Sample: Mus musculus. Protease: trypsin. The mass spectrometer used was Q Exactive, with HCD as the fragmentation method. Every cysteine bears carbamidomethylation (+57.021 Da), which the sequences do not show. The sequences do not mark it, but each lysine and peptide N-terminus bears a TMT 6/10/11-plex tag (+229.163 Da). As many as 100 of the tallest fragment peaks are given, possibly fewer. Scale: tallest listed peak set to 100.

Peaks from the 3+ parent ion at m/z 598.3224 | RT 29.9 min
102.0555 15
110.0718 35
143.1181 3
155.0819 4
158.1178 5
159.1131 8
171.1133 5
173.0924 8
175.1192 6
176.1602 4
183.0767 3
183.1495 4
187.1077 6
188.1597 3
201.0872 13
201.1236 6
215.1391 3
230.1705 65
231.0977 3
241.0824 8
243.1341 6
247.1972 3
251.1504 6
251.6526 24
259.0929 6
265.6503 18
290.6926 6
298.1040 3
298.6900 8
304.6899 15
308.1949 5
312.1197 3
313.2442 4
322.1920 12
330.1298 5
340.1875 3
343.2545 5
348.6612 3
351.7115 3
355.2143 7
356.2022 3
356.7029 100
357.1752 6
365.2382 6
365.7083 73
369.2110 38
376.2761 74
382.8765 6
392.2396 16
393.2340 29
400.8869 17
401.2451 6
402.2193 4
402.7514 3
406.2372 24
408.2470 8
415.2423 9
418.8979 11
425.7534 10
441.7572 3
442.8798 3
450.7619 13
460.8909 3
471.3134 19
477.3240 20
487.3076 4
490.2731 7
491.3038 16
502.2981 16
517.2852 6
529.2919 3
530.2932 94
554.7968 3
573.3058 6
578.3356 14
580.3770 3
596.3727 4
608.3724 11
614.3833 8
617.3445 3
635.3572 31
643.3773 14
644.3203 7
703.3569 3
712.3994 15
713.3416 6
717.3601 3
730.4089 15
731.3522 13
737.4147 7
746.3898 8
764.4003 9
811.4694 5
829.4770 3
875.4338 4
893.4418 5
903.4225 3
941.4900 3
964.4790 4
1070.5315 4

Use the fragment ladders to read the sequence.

At charge 3+, a precursor m/z of 598.3224 gives a neutral mass of 1791.945 Da.

The y ladder begins at 19.018 (water plus a proton) and is read from the C-terminus:
y1 376.2761: +357.2583 = K(+229.16)
y2 491.3038: +115.0277 = D
y3 578.3356: +87.0318 = S
y4 635.3572: +57.0216 = G
y5 764.4003: +129.0431 = E
y6 893.4418: +129.0415 = E
y7 964.4790: +71.0372 = A
Step from the final y ion to the whole peptide (MH+): 828.47 = a stretch of undetermined residues

b ladder as read from the N-terminus, with a proton (1.007) as the base:
b1 393.2340: +392.2267 = Y with the terminal +229.16
b2 530.2932: +137.0592 = H
b3 643.3773: +113.0841 = L/I
b4 730.4089: +87.0316 = S
b5 829.4770: +99.0681 = V

The match is YHISVAEEGSDK (calculated mass 1791.941 Da). Note that the steps do not separate L from I.

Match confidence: very high, 99%
Ions assigned: 102.0555 = E immonium, 110.0718 = H immonium, 143.1181 = VA-CO internal, 159.1131 = SV-CO internal, 171.1133 = VA internal, 173.0924 = AE-CO internal, 183.0767 = AE-H2O internal, 187.1077 = SV internal, 201.0872 = AE internal, 201.1236 = IS internal, 230.1705 = intact tag, 231.0977 = EE-CO internal, 241.0824 = EE-H2O internal, 251.1504 = HI internal, 259.0929 = EE internal, 265.6503 = b2++, 312.1197 = AEE-H2O internal, 322.1920 = b3++, 330.1298 = AEE internal, 356.7029 = b4-H2O++, 365.2382 = a1, 365.7083 = b4++, 376.2761 = y1, 393.2340 = b1, 406.2372 = b5-H2O++, 415.2423 = b5++, 441.7572 = b6-H2O++, 450.7619 = b6++, 491.3038 = y2, 502.2981 = a2, 530.2932 = b2, 578.3356 = y3, 617.3445 = y4-H2O, 635.3572 = y4, 643.3773 = b3, 712.3994 = b4-H2O, 730.4089 = b4, 746.3898 = y5-H2O, 764.4003 = y5, 811.4694 = b5-H2O, 829.4770 = b5, 875.4338 = y6-H2O, 893.4418 = y6, 964.4790 = y7